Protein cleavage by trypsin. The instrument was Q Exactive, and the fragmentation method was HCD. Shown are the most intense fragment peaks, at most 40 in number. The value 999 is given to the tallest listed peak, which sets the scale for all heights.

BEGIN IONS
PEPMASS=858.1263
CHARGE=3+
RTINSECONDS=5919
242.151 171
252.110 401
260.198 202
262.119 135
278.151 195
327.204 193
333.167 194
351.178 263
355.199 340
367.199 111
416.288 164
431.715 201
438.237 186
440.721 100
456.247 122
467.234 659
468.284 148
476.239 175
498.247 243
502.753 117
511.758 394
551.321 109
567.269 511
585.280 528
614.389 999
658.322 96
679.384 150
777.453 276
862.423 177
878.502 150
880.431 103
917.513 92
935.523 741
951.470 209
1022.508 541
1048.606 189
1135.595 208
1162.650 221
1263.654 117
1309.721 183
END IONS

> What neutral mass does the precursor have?
It comes to 2571.357 Da, via (m/z − 1.00728) × 3.

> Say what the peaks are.
242.151  internal LQ
252.110  b2
260.198  y2
262.119  internal FN
333.167  b3-H2O
351.178  b3
355.199  internal PTGV
367.199  internal PPTA
416.288  y4
431.715  b8-H2O++
438.237  internal PPTAA
440.721  b8++
467.234  b9-H2O++
468.284  internal PTGVI
476.239  b9++
498.247  b4
502.753  b10-H2O++
511.758  b10++
551.321  internal PPTAAL
567.269  b5-H2O
585.280  b5
614.389  y6
777.453  y7
862.423  b8-H2O
878.502  y8
880.431  b8
917.513  y9-H2O
935.523  y9
951.470  b9
1022.508  b10
1048.606  y10
1135.595  b11
1162.650  y11
1263.654  b12
1309.721  y12

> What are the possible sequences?
HNVFSPPTAALQFNLGTYPTGVIK
Assignment confidence: very high, 99%
Other possibilities: none found

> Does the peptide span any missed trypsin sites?
The peptide contains none.

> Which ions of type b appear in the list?
b2, b3, b4, b5, b8, b9, b10, b11 and b12.